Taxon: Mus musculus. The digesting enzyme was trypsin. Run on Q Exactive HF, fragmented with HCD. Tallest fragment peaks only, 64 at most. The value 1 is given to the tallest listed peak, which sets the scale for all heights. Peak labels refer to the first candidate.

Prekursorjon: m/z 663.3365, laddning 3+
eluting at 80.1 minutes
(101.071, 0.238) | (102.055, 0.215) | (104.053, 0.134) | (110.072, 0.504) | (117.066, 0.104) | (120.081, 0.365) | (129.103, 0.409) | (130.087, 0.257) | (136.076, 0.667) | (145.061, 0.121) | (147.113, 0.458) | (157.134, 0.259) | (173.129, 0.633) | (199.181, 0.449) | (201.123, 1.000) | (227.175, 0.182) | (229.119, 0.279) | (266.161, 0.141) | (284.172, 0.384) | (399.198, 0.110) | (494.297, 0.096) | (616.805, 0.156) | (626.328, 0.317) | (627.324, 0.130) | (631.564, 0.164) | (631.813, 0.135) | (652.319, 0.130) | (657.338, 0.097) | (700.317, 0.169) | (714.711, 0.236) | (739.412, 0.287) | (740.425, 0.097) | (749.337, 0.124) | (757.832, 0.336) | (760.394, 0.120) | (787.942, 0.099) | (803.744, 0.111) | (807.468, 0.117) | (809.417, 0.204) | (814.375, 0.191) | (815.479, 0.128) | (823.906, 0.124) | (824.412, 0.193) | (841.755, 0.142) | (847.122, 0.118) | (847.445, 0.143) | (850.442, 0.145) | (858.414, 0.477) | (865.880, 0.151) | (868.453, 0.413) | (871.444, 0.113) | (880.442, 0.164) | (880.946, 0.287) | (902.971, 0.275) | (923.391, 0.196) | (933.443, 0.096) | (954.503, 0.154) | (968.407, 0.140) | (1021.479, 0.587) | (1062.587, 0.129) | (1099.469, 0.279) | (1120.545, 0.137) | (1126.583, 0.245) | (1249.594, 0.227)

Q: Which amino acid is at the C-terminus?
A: Lysine, K.

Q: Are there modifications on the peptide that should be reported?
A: No modification to report.

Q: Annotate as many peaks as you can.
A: 102.055: imm(E), 104.053: imm(M), 110.072: imm(H), 129.103: y1-18, 130.087: y1-17, 136.076: imm(Y), 147.113: y1, 199.181: internal LI-28, 201.123: a2, 227.175: internal LI, 229.119: b2, 266.161: y2-18, 284.172: y2, 399.198: y3, 626.328: y5, 657.338: precursor-18^3+, 739.412: y6, 823.906: y13^2+, 824.412: y13^2+ M+1, 850.442: y7-18, 858.414: b7, 868.453: y7, 871.444: y14-18^2+, 880.442: y14^2+, 880.946: y14^2+ M+1, 1021.479: b8, 1120.545: b9, 1249.594: b10

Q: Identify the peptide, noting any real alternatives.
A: DLINRMDYVEINIDHK
Certainty: near certain
Looks chimeric with: TVTAM(ox)DVVYALK, 2+, precursor 663.86. Ions: 494.297: y4, 807.468: y7, 954.503: y8, 1126.583: y10